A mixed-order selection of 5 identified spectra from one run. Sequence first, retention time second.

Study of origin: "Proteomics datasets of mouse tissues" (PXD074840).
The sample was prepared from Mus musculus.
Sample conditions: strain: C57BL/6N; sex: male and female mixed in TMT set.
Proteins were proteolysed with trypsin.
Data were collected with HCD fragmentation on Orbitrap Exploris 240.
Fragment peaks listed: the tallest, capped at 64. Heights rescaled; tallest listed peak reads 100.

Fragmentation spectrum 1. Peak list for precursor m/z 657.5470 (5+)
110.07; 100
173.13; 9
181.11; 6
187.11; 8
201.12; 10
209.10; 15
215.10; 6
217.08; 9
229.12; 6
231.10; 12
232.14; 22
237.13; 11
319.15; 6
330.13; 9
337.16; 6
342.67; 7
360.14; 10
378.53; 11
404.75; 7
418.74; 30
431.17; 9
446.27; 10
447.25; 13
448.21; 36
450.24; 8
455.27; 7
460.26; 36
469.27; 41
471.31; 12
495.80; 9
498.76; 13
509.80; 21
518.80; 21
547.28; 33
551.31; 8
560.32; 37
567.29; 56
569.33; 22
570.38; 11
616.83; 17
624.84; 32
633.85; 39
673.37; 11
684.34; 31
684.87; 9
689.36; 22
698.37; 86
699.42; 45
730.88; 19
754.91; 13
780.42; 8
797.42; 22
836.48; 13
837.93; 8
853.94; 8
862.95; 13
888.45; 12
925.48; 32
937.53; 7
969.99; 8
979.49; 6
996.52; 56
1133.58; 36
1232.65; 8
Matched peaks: 110.07 [imm(H)], 173.13 [internal TV-CO], 181.11 [internal HA-CO], 187.11 [internal VS], 201.12 [internal TV], 209.10 [internal HA], 215.10 [internal DV], 217.08 [internal TD], 229.12 [internal VE], 231.10 [internal TE], 232.14 [y2], 237.13 [internal VH], 330.13 [internal DVD], 337.16 [internal HAQ], 342.67 [y6^2], 360.14 [internal TEE], 378.53 [y10^3], 418.74 [b5^2], 431.17 [internal TDVD], 448.21 [y4], 450.24 [internal HAQI], 460.26 [b6-H2O^2], 469.27 [b6^2], 471.31 [b2], 498.76 [y9^2], 509.80 [b7-H2O^2], 518.80 [b7^2], 547.28 [y5], 560.32 [b8-H2O^2], 567.29 [y10^2], 569.33 [b8^2], 570.38 [b3], 616.83 [y11^2], 624.84 [b9-H2O^2], 633.85 [b9^2], 673.37 [y12^2], 684.34 [y6], 689.36 [b10-H2O^2], 698.37 [b10^2], 699.42 [b4], 730.88 [y13^2], 754.91 [b11^2], 780.42 [y14^2], 797.42 [y7], 836.48 [b5], 837.93 [y15^2], 853.94 [b13-H2O^2], 862.95 [b13^2], 888.45 [y16^2], 925.48 [y8], 937.53 [b6], 969.99 [b15^2], 979.49 [y9-NH3], 996.52 [y9], 1133.58 [y10], 1232.65 [y11]
What it could be:
- (tmt)-LQVEHTVTEEITDVDLVHAQIHVSEGR | almost certain, 99%
tR = 59.0 min

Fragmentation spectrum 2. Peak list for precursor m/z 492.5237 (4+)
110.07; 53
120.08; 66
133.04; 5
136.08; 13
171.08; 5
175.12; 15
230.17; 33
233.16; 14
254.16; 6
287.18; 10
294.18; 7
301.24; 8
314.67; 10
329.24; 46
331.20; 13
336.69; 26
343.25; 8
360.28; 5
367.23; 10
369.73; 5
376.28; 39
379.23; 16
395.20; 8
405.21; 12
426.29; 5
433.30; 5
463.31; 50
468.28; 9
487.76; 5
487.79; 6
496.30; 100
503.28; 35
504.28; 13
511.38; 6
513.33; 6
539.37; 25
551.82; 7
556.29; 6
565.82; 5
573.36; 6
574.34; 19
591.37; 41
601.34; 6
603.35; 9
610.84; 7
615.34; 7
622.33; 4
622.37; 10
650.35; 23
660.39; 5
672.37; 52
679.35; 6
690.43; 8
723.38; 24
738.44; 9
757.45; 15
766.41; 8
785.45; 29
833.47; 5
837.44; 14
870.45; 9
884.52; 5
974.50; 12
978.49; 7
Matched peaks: 110.07 [imm(H)], 136.08 [imm(Y)], 175.12 [y1], 230.17 [tag ion], 301.24 [a1], 329.24 [b1], 405.21 [y3], 426.29 [b2], 487.76 [y8^2], 504.28 [y4], 511.38 [a3], 539.37 [b3], 556.29 [y9^2], 565.82 [b8^2], 601.34 [b9^2], 603.35 [y5], 766.41 [y6], 837.44 [y7], 974.50 [y8]
What it could be:
- (tmt)-VPLVAM(ox)HHAYVVTER | almost certain, 99%
tR = 37.5 min

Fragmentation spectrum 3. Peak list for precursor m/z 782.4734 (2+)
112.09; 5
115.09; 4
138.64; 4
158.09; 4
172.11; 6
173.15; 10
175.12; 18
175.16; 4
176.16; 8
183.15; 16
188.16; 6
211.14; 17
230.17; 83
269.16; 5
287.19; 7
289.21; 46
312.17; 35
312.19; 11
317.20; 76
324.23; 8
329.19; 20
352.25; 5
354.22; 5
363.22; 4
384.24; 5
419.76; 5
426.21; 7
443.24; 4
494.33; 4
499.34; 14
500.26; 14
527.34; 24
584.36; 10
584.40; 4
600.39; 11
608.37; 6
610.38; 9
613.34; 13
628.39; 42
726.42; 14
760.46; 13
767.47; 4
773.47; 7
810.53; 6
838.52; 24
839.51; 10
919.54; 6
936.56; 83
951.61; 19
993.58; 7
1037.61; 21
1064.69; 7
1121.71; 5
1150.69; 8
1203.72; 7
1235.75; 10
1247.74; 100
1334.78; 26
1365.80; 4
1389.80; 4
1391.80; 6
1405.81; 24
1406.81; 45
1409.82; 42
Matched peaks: 112.09 [imm(R-NH3)], 158.09 [y1-NH3], 175.12 [y1], 183.15 [internal PL-CO], 211.14 [internal PL], 230.17 [tag ion], 289.21 [a1], 312.17 [y3-NH3], 312.19 [internal PLT], 317.20 [b1], 324.23 [internal PIL], 329.19 [y3], 426.21 [y4-NH3], 443.24 [y4], 494.33 [internal PILLG], 499.34 [a3], 500.26 [y5], 527.34 [b3], 600.39 [a4], 608.37 [internal PILLGN], 610.38 [b4-H2O], 613.34 [y6], 628.39 [b4], 726.42 [y7], 773.47 [precursor-H2O^2], 810.53 [a6], 838.52 [b6], 839.51 [y8], 936.56 [y9], 951.61 [b7], 1037.61 [y10], 1064.69 [b8], 1121.71 [b9], 1150.69 [y11], 1235.75 [b10], 1247.74 [y12]
What it could be:
- (tmt)-SPLTPILLGNPGR | almost certain, 99%
tR = 59.3 min

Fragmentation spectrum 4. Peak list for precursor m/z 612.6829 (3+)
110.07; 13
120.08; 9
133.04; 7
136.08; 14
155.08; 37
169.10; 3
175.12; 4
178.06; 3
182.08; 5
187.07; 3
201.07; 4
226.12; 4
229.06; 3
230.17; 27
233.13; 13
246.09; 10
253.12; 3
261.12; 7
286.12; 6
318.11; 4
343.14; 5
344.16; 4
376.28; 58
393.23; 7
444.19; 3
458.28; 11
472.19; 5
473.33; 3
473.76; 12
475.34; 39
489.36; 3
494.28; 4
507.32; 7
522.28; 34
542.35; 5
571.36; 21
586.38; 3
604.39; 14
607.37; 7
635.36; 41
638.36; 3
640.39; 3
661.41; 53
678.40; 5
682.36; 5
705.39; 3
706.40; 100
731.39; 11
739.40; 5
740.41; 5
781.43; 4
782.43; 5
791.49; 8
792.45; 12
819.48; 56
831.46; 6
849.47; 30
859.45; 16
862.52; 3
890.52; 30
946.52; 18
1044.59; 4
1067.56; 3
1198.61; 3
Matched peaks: 136.08 [imm(Y)], 155.08 [internal PG], 169.10 [internal AP], 187.07 [internal GE], 226.12 [internal APG], 230.17 [tag ion], 246.09 [internal GMG], 286.12 [internal PGM], 318.11 [internal MGE], 343.14 [internal PGMG], 376.28 [y1], 393.23 [b1], 472.19 [internal PGMGE], 473.76 [y7^2], 475.34 [y2], 494.28 [a2], 522.28 [b2], 586.38 [y3-H2O], 604.39 [y3], 607.37 [a3], 635.36 [b3], 661.41 [y4], 678.40 [a4], 706.40 [b4], 791.49 [a5], 792.45 [y5], 819.48 [b5], 831.46 [y6-H2O], 849.47 [y6], 862.52 [a6], 890.52 [b6], 946.52 [y7], 1044.59 [b8]
What it could be:
- (tmt)-YEIALAPGMGEVK(tmt) | almost certain, 99%
tR = 58.0 min

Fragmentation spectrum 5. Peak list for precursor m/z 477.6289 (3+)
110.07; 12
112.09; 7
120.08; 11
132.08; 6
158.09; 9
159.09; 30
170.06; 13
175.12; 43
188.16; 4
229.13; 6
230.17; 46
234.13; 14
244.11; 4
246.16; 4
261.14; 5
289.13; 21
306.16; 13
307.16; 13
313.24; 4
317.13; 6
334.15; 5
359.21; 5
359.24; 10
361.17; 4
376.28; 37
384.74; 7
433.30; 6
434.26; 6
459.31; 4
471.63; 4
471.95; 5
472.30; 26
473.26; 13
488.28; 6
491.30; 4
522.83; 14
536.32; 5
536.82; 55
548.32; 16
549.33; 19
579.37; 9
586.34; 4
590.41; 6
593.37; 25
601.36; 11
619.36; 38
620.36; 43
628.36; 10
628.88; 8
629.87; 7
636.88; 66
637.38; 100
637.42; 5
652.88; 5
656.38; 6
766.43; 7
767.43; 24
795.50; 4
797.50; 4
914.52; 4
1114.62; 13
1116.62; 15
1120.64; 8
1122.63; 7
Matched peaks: 112.09 [imm(R-NH3)], 158.09 [y1-NH3], 175.12 [y1], 229.13 [y2-NH3], 230.17 [tag ion], 246.16 [y2], 359.21 [b1], 359.24 [y3], 471.63 [precursor-H2O^3], 471.95 [precursor-NH3^3], 472.30 [b4^2], 473.26 [b2], 488.28 [y4], 536.82 [b5^2], 586.34 [b3], 593.37 [b6^2], 628.88 [b7^2]
What it could be:
- (tmt)-ENLK(tmt)EIAR | almost certain, 99%
tR = 34.0 min